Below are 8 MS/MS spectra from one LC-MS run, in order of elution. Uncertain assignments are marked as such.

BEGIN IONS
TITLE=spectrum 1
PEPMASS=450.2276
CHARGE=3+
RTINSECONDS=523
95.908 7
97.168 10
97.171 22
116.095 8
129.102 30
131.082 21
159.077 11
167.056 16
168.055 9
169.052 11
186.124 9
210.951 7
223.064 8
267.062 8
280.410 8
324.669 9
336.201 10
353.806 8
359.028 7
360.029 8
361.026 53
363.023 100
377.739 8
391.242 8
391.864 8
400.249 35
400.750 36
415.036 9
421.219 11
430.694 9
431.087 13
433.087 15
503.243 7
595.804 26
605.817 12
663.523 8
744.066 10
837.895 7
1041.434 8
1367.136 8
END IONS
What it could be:
- SAGKVEEDKSGNK - 0.60
Measured neutral mass: 1347.661 Da
Assigned peaks:
129.102,y1-H2O
131.082,y2++
159.077,b2
324.669,y6++
421.219,y12+++
503.243,y9++
595.804,y11++

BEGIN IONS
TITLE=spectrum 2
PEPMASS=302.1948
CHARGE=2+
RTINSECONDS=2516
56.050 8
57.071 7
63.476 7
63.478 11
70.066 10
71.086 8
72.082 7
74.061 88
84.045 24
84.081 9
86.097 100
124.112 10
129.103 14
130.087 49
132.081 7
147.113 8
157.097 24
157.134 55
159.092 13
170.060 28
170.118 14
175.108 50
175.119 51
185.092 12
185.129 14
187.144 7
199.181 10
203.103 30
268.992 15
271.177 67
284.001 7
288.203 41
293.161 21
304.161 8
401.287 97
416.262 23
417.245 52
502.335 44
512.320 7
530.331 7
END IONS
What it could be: unassigned
Measured neutral mass: 602.375 Da

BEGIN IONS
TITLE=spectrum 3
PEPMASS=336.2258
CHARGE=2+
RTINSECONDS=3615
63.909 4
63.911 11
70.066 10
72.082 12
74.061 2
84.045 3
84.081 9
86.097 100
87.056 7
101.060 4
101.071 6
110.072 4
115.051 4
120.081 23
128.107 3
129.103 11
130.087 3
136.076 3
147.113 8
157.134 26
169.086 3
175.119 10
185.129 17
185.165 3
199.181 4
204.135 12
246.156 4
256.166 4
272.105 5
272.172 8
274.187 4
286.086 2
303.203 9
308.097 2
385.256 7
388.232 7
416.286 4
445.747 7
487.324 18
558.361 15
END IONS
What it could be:
- LAALVGK - 0.95
Precursor error: -1.1 ppm | Bond coverage: 6 of 6 | Protein: PAX-interacting protein 1 (mu2, Q95RC8) | Measured neutral mass: 670.437 Da
Assigned peaks:
72.082,immonium V
84.081,immonium K-NH3
86.097,immonium L/I
129.103,y1-H2O
130.087,y1-NH3
147.113,y1
157.134,a2
185.129,b2
204.135,y2
256.166,b3
303.203,y3
416.286,y4
487.324,y5
558.361,y6

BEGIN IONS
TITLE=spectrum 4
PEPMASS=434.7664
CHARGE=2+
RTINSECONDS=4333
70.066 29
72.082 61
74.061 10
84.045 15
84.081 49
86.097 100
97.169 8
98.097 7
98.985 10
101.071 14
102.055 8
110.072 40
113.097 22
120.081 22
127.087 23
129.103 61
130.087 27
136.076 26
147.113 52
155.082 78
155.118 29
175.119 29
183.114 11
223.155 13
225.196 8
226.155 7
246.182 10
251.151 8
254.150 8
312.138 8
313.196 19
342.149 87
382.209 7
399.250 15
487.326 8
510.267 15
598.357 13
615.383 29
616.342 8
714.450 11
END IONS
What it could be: no peptide assigned
Measured neutral mass: 867.518 Da

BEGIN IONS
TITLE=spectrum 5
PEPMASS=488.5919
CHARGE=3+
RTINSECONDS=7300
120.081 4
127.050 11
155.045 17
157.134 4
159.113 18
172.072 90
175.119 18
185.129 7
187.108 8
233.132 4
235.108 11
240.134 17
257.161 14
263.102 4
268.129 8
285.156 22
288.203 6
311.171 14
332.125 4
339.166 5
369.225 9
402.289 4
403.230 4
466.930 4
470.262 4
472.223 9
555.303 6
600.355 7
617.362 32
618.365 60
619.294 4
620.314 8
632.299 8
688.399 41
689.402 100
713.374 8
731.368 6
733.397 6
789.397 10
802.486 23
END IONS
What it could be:
- TRFQSIVNDLDR - 0.85
Precursor error: +0.7 ppm | Bond coverage: 5 of 11 | Protein: Dishevelled associated activator of morphogenesis, isoform D (DAAM, M9MSM5) | Measured neutral mass: 1462.754 Da
Assigned peaks:
120.081,immonium F
175.119,y1
403.230,y3
620.314,b5
632.299,y5
731.368,y6
733.397,b6

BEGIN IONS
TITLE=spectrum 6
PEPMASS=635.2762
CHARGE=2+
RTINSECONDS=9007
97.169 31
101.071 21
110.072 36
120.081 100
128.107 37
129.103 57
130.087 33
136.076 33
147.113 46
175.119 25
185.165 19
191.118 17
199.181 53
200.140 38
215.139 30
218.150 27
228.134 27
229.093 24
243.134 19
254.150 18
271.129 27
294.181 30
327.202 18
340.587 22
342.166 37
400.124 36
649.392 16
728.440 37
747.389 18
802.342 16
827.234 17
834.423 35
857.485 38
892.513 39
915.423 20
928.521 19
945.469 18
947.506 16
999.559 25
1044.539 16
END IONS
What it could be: unknown
Measured neutral mass: 1268.538 Da

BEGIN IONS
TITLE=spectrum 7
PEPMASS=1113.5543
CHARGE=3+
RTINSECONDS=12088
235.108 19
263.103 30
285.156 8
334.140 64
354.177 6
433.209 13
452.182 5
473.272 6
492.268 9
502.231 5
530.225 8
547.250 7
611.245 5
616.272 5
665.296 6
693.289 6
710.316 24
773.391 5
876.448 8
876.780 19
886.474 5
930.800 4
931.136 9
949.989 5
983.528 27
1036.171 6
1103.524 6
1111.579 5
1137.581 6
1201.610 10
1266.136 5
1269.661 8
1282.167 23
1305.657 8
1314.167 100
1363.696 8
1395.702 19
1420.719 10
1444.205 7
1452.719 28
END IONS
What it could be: no reliable match
Measured neutral mass: 3337.641 Da

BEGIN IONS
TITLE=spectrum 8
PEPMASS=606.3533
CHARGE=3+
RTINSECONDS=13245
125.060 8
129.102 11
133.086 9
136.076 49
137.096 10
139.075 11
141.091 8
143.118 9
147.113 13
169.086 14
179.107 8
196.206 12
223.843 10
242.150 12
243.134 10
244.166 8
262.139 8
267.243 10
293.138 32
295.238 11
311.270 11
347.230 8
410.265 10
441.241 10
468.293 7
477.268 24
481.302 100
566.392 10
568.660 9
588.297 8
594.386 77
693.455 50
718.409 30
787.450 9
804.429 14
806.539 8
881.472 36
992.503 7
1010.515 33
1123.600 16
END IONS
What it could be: no reliable match
Measured neutral mass: 1816.038 Da

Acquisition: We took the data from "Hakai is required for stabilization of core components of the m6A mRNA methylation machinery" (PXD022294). Sample origin: Drosophila melanogaster. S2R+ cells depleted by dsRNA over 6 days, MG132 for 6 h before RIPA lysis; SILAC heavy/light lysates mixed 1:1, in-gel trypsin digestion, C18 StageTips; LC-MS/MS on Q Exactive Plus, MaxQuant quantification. Experimental condition: strain: S2R+; material: cells; genotype: control knockdown (lacZ dsRNA). Digestion: trypsin. Spectra were recorded on Q Exactive Plus using HCD fragmentation.